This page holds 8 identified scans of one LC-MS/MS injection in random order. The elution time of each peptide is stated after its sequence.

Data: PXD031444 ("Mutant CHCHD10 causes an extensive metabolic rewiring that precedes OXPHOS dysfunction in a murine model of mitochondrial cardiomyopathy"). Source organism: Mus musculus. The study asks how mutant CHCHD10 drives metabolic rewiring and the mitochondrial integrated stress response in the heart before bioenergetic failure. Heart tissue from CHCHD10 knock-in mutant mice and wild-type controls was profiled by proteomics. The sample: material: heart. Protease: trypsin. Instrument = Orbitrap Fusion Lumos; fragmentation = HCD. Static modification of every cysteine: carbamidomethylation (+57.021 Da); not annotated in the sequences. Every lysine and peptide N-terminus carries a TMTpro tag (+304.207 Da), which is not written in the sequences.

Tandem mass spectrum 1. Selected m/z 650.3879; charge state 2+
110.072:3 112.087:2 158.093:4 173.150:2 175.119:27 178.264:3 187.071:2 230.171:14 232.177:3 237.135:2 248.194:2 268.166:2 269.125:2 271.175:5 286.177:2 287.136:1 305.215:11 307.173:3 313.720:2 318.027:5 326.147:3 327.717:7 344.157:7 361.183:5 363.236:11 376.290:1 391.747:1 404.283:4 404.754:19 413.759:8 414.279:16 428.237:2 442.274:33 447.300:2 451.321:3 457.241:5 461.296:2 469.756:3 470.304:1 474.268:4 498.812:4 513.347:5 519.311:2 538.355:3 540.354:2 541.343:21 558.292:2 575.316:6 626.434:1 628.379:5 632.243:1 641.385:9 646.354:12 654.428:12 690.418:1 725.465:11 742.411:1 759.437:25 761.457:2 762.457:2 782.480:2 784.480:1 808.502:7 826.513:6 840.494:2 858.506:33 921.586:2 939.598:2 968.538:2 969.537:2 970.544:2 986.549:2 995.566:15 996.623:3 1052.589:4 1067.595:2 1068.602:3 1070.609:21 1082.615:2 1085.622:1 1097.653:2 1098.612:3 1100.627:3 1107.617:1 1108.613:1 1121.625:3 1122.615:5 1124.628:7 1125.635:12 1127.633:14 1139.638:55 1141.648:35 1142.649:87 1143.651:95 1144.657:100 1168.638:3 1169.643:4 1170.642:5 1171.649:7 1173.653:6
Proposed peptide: HVLATLGER (99%)
Ions assigned: 175.12 y1 +R, 361.18 y3 +GE, 474.27 y4 +L, 575.32 y5 +T, 646.35 y6 +A, 759.44 y7 +L, 858.51 y8 +V, 442.27 b1 +H, 541.34 b2 +V, 654.43 b3 +L, 725.47 b4 +A, 363.24 b4²⁺, 826.51 b5 +T, 413.76 b5²⁺, 939.60 b6 +L, 470.30 b6²⁺, 996.62 b7 +G, 498.81 b7²⁺, 158.09 y1-NH3, 287.14 y2-NH3, 344.16 y3-NH3, 457.24 y4-NH3, 558.29 y5-NH3, 742.41 y7-NH3, 840.49 y8-H2O, 808.50 b5-H2O, 404.75 b5-H2O²⁺, 921.59 b6-H2O, 461.30 b6-H2O²⁺, 414.28 a1, 513.35 a2, 626.43 a3, 641.39 precursor-H2O²⁺, 268.17 internal LAT-H2O, 286.18 internal LAT, 110.07 immonium H, 112.09 immonium R-NH3, 305.22 intact tag
RT (min): 33.5

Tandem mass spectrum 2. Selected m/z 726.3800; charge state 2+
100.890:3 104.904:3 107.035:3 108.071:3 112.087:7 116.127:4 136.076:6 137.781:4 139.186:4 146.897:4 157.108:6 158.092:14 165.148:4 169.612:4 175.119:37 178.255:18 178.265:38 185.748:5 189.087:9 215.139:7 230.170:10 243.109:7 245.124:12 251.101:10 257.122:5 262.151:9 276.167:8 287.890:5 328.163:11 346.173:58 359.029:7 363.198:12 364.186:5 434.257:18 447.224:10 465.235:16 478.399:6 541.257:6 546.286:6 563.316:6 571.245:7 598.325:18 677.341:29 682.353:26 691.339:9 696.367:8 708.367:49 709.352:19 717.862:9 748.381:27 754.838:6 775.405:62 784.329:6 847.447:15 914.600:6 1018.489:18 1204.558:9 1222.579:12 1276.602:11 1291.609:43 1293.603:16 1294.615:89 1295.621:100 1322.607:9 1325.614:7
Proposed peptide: EQDAVNQSTR (90%)
Ions assigned: 175.12 y1 +R, 276.17 y2 +T, 363.20 y3 +S, 775.41 y7, 1018.49 y9 +QD, 434.26 b1 +E, 677.34 b3 +QD, 748.38 b4 +A, 847.45 b5 +V, 157.11 y1-H2O, 158.09 y1-NH3, 346.17 y3-NH3, 717.86 precursor-NH3²⁺, 112.09 immonium R-NH3
RT (min): 12.0

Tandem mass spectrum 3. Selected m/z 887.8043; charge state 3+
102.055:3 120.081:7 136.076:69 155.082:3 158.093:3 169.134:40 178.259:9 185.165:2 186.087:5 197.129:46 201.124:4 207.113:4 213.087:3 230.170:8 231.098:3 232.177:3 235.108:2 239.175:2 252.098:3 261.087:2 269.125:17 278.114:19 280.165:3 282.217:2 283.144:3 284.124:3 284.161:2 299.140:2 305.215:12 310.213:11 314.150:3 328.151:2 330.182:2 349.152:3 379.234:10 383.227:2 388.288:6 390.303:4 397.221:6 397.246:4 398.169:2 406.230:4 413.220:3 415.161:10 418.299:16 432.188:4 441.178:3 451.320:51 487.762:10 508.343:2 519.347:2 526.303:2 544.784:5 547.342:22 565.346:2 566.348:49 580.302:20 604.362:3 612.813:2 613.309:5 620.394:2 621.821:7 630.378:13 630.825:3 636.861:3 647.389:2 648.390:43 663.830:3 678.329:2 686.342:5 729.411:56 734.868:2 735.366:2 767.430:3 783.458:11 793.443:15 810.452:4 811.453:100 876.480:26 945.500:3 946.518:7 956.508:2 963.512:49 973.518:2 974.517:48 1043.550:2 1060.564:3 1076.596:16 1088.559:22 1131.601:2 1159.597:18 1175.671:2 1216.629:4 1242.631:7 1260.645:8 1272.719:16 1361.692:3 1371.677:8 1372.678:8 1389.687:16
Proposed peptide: LETYYNATEPVISFYDK (99%)
Ions assigned: 451.32 y1 +K, 566.35 y2 +D, 729.41 y3 +Y, 876.48 y4 +F, 963.51 y5 +S, 1076.60 y6 +I, 1175.67 y7 +V, 1272.72 y8 +P, 636.86 y8²⁺, 418.30 b1 +L, 547.34 b2 +E, 648.39 b3 +T, 811.45 b4 +Y, 974.52 b5 +Y, 1088.56 b6 +N, 1159.60 b7 +A, 1260.65 b8 +T, 1389.69 b9 +E, 945.50 y5-H2O, 630.38 b3-H2O, 793.44 b4-H2O, 956.51 b5-H2O, 1242.63 b8-H2O, 1371.68 b9-H2O, 390.30 a1, 519.35 a2, 620.39 a3, 783.46 a4, 946.52 a5, 1060.56 a6, 1131.60 a7, 1361.69 a9, 158.09 internal NA-CO, 169.13 internal PV-CO, 186.09 internal NA, 197.13 internal PV, 201.12 internal IS, 207.11 internal SF-CO, 213.09 internal ET-H2O, 231.10 internal ET, 235.11 internal SF, 278.11 internal YN, 310.21 internal PVI, 328.15 internal TEP, 349.15 internal YNA, 397.25 internal PVIS, 398.17 internal SFY, 441.18 internal YYN, 102.06 immonium E, 120.08 immonium F, 136.08 immonium Y, 305.22 intact tag, 1372.68 b9-H2O isotope
RT (min): 92.5

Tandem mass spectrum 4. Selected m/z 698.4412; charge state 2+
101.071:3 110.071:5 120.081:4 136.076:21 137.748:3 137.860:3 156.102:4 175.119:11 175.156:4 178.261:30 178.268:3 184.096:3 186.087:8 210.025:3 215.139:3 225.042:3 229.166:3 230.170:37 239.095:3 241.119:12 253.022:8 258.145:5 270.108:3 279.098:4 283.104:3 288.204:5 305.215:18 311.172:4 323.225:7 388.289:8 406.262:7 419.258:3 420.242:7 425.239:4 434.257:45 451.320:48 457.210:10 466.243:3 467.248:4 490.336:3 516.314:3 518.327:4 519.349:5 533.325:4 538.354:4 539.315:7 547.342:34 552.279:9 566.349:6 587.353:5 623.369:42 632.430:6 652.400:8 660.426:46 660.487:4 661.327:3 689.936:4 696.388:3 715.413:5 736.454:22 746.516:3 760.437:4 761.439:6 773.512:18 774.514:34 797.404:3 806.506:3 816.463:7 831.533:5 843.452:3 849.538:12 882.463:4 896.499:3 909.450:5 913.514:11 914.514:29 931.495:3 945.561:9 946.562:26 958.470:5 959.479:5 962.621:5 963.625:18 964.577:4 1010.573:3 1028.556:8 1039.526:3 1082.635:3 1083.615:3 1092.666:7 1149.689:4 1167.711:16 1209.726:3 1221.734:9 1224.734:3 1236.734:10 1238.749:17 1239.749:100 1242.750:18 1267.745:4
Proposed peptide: ELLIGDK (99%)
Ions assigned: 451.32 y1 +K, 566.35 y2 +D, 623.37 y3 +G, 736.45 y4 +I, 849.54 y5 +L, 962.62 y6 +L, 434.26 b1 +E, 547.34 b2 +L, 660.43 b3 +L, 773.51 b4 +I, 945.56 b6 +GD, 831.53 y5-H2O, 406.26 a1, 519.35 a2, 632.43 a3, 305.22 intact tag
RT (min): 59.9

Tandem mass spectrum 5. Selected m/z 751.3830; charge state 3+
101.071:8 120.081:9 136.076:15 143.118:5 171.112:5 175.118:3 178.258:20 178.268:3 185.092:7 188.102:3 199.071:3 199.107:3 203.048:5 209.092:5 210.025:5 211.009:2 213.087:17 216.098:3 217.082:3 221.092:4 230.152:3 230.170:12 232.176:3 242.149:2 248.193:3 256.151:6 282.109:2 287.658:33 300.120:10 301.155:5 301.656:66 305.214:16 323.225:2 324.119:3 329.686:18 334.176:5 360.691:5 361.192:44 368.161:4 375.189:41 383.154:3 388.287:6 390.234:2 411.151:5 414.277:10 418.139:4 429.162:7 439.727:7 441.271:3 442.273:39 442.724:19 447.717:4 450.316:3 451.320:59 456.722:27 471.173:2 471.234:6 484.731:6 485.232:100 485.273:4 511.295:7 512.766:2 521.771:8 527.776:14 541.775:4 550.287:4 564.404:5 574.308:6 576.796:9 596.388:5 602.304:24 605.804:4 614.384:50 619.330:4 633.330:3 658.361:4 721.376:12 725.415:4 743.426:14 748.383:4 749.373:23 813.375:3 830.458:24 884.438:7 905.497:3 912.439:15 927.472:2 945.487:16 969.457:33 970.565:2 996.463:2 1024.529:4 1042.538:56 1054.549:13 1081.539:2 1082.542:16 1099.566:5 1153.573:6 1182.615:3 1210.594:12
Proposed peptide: HCFYGLQPDSEYK (99%)
Ions assigned: 451.32 y1 +K, 614.38 y2 +Y, 743.43 y3 +E, 830.46 y4 +S, 945.49 y5 +D, 1042.54 y6 +P, 521.77 y6²⁺, 442.27 b1 +H, 602.30 b2 +C, 301.66 b2²⁺, 749.37 b3 +F, 375.19 b3²⁺, 912.44 b4 +Y, 456.72 b4²⁺, 969.46 b5 +G, 485.23 b5²⁺, 1082.54 b6 +L, 541.78 b6²⁺, 1210.59 b7 +Q, 605.80 b7²⁺, 725.42 y3-H2O, 927.47 y5-H2O, 1024.53 y6-H2O, 512.77 y6-H2O²⁺, 1153.57 y7-NH3, 576.80 y7-H2O²⁺, 447.72 b4-H2O²⁺, 414.28 a1, 574.31 a2, 721.38 a3, 884.44 a4, 1054.55 a6, 143.12 internal GL-CO, 171.11 internal GL, 185.09 internal PD-CO, 199.07 internal SE-H2O, 213.09 internal PD, 217.08 internal SE, 221.09 internal YG, 242.15 internal LQ, 282.11 internal PDS-H2O, 300.12 internal PDS, 334.18 internal YGL, 368.16 internal FYG, 429.16 internal PDSE, 471.17 internal CFY, 101.07 immonium Q, 120.08 immonium F, 136.08 immonium Y, 305.21 intact tag
RT (min): 50.6

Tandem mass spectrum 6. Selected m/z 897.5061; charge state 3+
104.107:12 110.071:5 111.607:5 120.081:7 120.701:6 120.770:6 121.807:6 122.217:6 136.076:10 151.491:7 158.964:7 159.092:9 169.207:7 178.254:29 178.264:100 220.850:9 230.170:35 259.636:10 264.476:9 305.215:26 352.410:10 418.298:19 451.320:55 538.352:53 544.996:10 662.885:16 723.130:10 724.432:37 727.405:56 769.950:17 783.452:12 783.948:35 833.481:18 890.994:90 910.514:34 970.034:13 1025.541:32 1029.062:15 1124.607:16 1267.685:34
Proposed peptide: LSEKEEEIVDWWSK (99%)
Ions assigned: 451.32 y1 +K, 538.35 y2 +S, 724.43 y3 +W, 910.51 y4 +W, 1025.54 y5 +D, 1124.61 y6 +V, 1029.06 y11²⁺, 418.30 b1 +L, 662.89 b6²⁺, 727.41 b7²⁺ +E, 783.95 b8²⁺ +I, 833.48 b9²⁺ +V, 890.99 b10²⁺ +D, 159.09 immonium W, 305.22 intact tag
RT (min): 95.0

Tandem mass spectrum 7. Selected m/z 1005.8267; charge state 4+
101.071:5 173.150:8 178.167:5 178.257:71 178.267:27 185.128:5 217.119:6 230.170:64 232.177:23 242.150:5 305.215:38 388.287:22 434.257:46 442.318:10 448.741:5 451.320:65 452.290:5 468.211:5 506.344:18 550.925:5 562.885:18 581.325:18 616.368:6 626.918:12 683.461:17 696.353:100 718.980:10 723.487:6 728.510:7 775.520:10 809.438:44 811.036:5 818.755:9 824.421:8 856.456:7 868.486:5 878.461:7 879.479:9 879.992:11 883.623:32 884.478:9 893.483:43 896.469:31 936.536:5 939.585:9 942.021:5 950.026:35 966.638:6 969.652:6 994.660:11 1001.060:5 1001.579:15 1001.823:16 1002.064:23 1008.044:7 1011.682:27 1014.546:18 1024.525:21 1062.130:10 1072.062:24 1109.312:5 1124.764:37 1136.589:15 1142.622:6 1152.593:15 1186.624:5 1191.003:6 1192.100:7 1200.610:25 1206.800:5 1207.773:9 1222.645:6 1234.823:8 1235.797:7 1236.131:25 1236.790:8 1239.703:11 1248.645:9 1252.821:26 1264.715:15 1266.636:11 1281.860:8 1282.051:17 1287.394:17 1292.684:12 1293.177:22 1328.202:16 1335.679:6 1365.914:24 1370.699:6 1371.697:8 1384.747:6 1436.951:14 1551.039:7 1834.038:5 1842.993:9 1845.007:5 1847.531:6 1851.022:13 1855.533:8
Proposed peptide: EFDISQQNSKIEDEQALALQLQKK (99%)
Ions assigned: 451.32 y1 +K, 883.62 y2 +K, 442.32 y2²⁺, 1011.68 y3 +Q, 506.34 y3²⁺, 1124.76 y4 +L, 562.89 y4²⁺, 1252.82 y5 +Q, 626.92 y5²⁺, 1365.91 y6 +L, 683.46 y6²⁺, 1436.95 y7 +A, 718.98 y7²⁺, 775.52 y8²⁺ +L, 811.04 y9²⁺ +A, 939.59 y11²⁺ +EQ, 434.26 b1 +E, 581.33 b2 +F, 696.35 b3 +D, 809.44 b4 +I, 896.47 b5 +S, 1024.53 b6 +Q, 1152.59 b7 +Q, 1266.64 b8 +N, 893.48 b10²⁺ +SK, 950.03 b11²⁺ +I, 1014.55 b12²⁺ +E, 1072.06 b13²⁺ +D, 1136.59 b14²⁺ +E, 1200.61 b15²⁺ +Q, 1236.13 b16²⁺ +A, 1292.68 b17²⁺ +L, 1328.20 b18²⁺ +A, 1384.75 b19²⁺ +L, 994.66 y3-NH3, 1235.80 y5-NH3, 878.46 b5-H2O, 884.48 b10-H2O²⁺, 1192.10 b15-NH3²⁺, 1001.58 precursor-NH3⁴⁺, 185.13 internal AL, 242.15 internal LQ, 101.07 immonium Q, 305.22 intact tag, 1001.82 precursor-NH3⁴⁺ isotope, 1236.79 y5-NH3 isotope, 1293.18 b17²⁺ isotope
RT (min): 77.5

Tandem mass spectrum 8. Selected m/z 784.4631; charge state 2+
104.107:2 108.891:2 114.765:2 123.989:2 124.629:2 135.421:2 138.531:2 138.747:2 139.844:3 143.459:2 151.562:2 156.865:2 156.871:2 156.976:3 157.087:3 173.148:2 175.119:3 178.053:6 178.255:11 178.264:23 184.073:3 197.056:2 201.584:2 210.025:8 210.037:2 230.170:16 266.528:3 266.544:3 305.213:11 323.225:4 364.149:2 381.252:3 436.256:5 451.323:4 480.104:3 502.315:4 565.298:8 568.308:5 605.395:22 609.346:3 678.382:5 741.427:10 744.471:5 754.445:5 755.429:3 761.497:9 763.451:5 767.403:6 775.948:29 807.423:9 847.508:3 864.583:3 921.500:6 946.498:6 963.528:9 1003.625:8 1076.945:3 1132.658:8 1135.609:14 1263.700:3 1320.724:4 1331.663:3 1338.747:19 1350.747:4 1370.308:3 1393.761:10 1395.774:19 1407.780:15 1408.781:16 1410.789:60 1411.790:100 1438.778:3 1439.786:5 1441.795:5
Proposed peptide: MELERPGK (99%)
Ions assigned: 451.32 y1 +K, 605.40 y3 +PG, 761.50 y4 +R, 381.25 y4²⁺, 1003.63 y6 +LE, 502.32 y6²⁺, 1132.66 y7 +E, 436.26 b1 +M, 565.30 b2 +E, 678.38 b3 +L, 807.42 b4 +E, 963.53 b5 +R, 744.47 y4-NH3, 946.50 b5-NH3, 775.95 precursor-NH3²⁺, 305.21 intact tag
RT (min): 34.0